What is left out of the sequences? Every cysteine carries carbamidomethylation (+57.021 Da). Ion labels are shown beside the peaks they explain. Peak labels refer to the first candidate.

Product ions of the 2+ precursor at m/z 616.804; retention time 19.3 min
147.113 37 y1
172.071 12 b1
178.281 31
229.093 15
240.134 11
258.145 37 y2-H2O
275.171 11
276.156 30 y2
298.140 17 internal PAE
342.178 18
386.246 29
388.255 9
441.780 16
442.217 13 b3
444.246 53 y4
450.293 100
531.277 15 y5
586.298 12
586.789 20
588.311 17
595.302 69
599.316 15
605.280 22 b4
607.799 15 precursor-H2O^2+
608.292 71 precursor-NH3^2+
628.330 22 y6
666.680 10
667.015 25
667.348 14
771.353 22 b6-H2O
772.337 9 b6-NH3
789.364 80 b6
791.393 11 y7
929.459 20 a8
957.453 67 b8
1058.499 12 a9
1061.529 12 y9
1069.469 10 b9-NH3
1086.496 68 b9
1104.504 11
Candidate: [Carbamyl]-QNRYPSPAEK
P(correct): 0.90
Close rivals: n/a
Elemental formula: C52H81N17O18; Theoretical neutral mass: 1231.5945 Da; Bond coverage: 7 of 9; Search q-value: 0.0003; Stretches of unproven order: N2-R3, P7-A8

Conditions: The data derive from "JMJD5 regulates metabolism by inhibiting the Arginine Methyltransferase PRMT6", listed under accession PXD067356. Species in the dataset: Homo sapiens and Mus musculus. The sample: genotype: JMJD5 wild type. The peptides come from proteins digested with trypsin. The measurements used Orbitrap Fusion Lumos as the mass spectrometer and HCD for fragmentation.